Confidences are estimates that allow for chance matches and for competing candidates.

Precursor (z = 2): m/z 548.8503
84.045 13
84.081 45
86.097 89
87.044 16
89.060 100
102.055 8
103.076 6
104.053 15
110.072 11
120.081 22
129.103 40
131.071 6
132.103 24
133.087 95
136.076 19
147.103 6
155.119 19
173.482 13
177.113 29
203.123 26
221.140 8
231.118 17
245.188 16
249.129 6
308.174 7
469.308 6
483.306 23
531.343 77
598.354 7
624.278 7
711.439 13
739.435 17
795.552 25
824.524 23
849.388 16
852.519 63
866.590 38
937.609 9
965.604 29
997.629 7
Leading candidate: VMAPRALLLL, probability 0.99
Formula: C51H93N13O11S; Monoisotopic mass: 1095.6838 Da; Precursor error: +2.0 ppm; Bonds covered: 6 of 9; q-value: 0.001; From protein: HLA class I histocompatibility antigen, C alpha chain (HLA-C, P10321); Location: 3-12; Residues whose order the peaks leave open: P4-L7
Annotation: 86.10 immonium L/I, 104.05 immonium M, 132.10 y1, 203.12 a2, 231.12 b2, 245.19 y2, 483.31 b9^2, 711.44 a7, 739.44 b7, 795.55 y7, 824.52 a8, 852.52 b8, 866.59 y8, 937.61 a9, 965.60 b9, 997.63 y9

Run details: Origin (species): Homo sapiens. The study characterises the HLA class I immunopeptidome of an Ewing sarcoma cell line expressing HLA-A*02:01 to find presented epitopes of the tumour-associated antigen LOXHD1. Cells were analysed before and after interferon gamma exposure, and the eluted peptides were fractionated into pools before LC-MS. Recorded for this sample: run type: fraction series; strain: SK-N-MC expressing HLA-A*02:01; material: cells; health: Ewing sarcoma; treatment: interferon gamma; dose: 100 IU/mL; time: 24 h; extract: HLA class I peptides (bb7.2 immunoprecipitation); fraction: 10. Enzyme field: none; sample not digested. How were the spectra acquired? On Orbitrap Fusion, using HCD.